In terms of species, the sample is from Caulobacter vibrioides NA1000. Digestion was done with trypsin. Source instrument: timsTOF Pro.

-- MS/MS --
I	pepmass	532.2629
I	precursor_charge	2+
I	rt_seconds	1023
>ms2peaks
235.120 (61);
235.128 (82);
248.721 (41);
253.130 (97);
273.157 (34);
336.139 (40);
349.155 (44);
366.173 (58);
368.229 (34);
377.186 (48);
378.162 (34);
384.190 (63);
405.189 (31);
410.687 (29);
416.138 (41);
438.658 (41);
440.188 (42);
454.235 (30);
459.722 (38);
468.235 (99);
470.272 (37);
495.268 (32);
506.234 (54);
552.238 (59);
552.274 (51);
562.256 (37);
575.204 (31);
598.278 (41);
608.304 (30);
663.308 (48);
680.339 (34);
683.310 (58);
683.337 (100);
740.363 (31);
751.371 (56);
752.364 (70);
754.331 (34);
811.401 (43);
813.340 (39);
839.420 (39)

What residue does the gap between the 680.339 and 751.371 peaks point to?
The difference is 71.032, which corresponds to alanine (A), residue mass 71.037.

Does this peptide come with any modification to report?
No modifications to list.

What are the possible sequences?
AGPSAQIADPH
Estimated confidence: 99%

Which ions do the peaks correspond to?
253.130 is y2; 552.274 is y5; 680.339 is y6; 751.371 is y7; 468.235 is y9²⁺; 384.190 is b5; 811.401 is b9; 235.120 is y2-H2O; 663.308 is y6-NH3; 459.722 is y9-NH3²⁺; 366.173 is b5-H2O; 608.304 is b7-NH3

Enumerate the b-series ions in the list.
b5 and b9.

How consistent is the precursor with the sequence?
m/z calculated: 532.2620. Resulting error: +1.7 ppm.

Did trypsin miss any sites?
The peptide contains none.